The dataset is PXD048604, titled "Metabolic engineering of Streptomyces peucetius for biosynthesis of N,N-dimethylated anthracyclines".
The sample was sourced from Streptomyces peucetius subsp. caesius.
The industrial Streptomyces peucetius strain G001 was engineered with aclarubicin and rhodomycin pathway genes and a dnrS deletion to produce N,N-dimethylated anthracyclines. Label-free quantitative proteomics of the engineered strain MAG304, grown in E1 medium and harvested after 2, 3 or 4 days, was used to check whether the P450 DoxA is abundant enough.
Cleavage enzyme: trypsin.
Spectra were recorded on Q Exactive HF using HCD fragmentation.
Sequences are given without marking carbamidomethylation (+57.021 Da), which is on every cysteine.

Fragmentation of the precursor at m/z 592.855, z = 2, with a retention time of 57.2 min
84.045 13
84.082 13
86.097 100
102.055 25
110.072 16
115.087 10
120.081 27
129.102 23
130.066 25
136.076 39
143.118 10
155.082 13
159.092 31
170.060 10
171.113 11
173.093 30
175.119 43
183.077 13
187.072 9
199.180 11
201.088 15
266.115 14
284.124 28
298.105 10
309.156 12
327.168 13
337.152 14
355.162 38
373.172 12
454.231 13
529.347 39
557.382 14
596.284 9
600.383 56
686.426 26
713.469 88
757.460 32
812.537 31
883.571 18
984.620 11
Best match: EATAVLAGLLAR
Confidence in the match: almost certain
Calculated monoisotopic mass: 1183.6925 Da; Matched intensity: 61%; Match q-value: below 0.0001; Order taken from the database: E1-A2, G8-A11
Annotation: immonium L/I 86.097 | y7 713.469 | y6 600.383 | y1 175.119 | y5 529.347 | b4-18 355.162 | y8 812.537 | a2 173.093 | b3-18 284.124 | a1 102.055 | y9 883.571 | b2 201.088 | b2-18 183.077 | b5-18 454.231 | immonium E-18 84.045 | b4 373.172 | AV internal 171.113 | y10 984.620 | AV-28 internal 143.118